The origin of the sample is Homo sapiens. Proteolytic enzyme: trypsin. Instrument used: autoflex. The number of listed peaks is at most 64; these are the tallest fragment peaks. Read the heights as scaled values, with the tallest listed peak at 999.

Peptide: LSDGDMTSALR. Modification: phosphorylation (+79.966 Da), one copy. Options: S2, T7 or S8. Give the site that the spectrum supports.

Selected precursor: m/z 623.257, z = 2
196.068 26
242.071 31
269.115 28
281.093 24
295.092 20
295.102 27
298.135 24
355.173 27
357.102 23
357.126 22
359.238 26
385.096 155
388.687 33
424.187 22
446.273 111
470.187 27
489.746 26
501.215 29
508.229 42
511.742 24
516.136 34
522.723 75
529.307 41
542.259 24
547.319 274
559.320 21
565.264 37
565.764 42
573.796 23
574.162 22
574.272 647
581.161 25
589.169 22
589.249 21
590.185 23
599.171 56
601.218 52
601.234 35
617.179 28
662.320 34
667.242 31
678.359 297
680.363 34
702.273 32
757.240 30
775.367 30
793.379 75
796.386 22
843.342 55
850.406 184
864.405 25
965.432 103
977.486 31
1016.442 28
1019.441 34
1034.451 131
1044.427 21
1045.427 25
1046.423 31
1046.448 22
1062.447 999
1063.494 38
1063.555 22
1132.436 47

It is on S2, making the peptide LS(ph)DGDMTSALR. Modification at S2 explains y5 at 547.319, y6 at 678.359 and y8 at 850.406; modification at T7 does not. y5 at 547.319, y6 at 678.359 and y8 at 850.406: consistent with S2, not with S8.

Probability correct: 99%
Fragment annotation: 281.093 = b2; 298.135 = b3-H3PO4; 359.238 = y3; 388.687 = y7-NH3 2+; 446.273 = y4; 470.187 = b5-H3PO4; 529.307 = y5-H2O; 547.319 = y5; 574.272 = parent-H3PO4 2+; 601.234 = b6-H3PO4; 678.359 = y6; 702.273 = b7-H3PO4; 775.367 = y7-H2O; 793.379 = y7; 850.406 = y8; 965.432 = y9; 1034.451 = y10-H3PO4; 1132.436 = y10